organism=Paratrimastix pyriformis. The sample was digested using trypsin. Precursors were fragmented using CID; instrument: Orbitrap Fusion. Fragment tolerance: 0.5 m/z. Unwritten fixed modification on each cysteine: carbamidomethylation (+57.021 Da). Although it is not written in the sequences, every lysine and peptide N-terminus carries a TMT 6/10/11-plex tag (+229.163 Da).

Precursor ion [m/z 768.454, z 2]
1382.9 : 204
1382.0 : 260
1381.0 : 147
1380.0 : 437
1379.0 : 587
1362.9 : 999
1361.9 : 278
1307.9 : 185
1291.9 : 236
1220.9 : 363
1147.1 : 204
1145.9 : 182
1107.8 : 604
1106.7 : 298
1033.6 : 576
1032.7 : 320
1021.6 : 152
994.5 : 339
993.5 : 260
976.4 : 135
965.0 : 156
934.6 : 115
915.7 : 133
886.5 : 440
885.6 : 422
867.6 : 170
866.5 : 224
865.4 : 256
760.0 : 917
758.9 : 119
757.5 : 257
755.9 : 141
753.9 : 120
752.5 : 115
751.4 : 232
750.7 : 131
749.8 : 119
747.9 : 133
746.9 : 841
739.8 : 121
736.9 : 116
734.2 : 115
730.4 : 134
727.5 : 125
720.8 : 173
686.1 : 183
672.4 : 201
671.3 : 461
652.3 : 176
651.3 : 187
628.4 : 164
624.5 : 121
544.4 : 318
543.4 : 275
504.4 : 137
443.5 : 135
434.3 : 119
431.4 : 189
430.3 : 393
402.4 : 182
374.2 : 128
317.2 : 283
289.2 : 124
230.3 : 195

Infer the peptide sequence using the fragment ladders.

The precursor is at m/z 768.454, its charge is 2+, and its neutral mass is 1534.893 Da.

y ladder as read from the C-terminus, with water plus a proton (19.018) as the base:
y 504.4: +485.4 = possibly K(+229.16) + Q
y 651.3: +146.9 = F
y 865.4: +214.1 = possibly D + V, or L/I + T
y 993.5: +128.1 = Q
y 1106.7: +113.2 = L/I
Step from the last y ion to MH+: 429.2 = possibly A + E, or L/I + S, or T + V, after taking off the terminal +229.16

b series read N-terminus first; origin at a proton (1.007):
b1 317.2: +316.2 = S with the terminal +229.16
b2 430.3: +113.1 = L/I
b3 543.4: +113.1 = L/I
b4 671.3: +127.9 = Q
b6 885.6: +214.3 = possibly D + V, or L/I + T
b7 1032.7: +147.1 = F
b8 1145.9: +113.2 = L/I
b10 1361.9: +216.0 = possibly D + T, or E + S
The whole peptide (MH+ - H2O) lies 156.0 above the last b ion, matching R

These singly charged ions give only part of the sequence: SLLQ[214.3 Da]FL[216.0 Da]R. Mass does not tell L from I, so L stands for either.

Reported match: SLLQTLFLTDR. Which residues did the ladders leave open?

TL weighs 214.132, for the gap of 214.3.
TD weighs 216.075, for the gap of 216.0.
Its calculated mass is 1534.892 Da, and the precursor gives 1534.893.

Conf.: 99%
Fragment matches: y4 (504.4), y5 (651.3), y7 (865.4), y8 (993.5), y9 (1106.7), b1 (317.2), b2 (430.3), b3 (543.4), b4 (671.3), b6 (885.6), b7 (1032.7), b8 (1145.9), b10 (1361.9), y8-NH3 (976.4), a1 (289.2), a2 (402.4), b4 isotope (672.4)